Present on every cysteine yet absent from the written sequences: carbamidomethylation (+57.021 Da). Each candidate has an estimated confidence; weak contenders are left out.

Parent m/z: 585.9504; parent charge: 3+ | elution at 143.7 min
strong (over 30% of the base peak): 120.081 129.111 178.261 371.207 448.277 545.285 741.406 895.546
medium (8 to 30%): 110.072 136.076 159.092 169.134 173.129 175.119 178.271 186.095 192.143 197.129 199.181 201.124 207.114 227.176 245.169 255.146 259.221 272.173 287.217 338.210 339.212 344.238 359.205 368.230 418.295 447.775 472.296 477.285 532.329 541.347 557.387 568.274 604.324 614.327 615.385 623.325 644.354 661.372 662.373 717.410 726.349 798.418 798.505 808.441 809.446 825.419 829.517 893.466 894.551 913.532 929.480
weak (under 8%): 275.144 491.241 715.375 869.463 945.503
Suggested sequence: ISFGDGSYSTPVWSPR - 99%
Modified residues: none | Molecular formula: C80H114N20O25 | Calculated mass: 1754.8264 Da | Error: +1.7 ppm | Explained intensity: 33% | Cleavages seen: 8 of 15
Marked peaks: 741.406 y6; 120.081 imm. F; 545.285 y4; 371.207 y6 2+; 255.146 y2-NH3; 136.076 imm. Y; 175.119 y1; 201.124 b2; 359.205 y3; 644.354 y5; 272.173 y2; 173.129 a2; 159.092 imm. W; 929.480 y8

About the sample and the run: Sample organism: Rhizobium etli CFN 42. Recorded for this sample: strain: CFN42; material: free-living cells; setting: free-living culture; time: 6 h growth; medium: minimal medium with ammonium chloride and succinate. The protease used was trypsin. The measurements used LTQ as the mass spectrometer and HCD for fragmentation.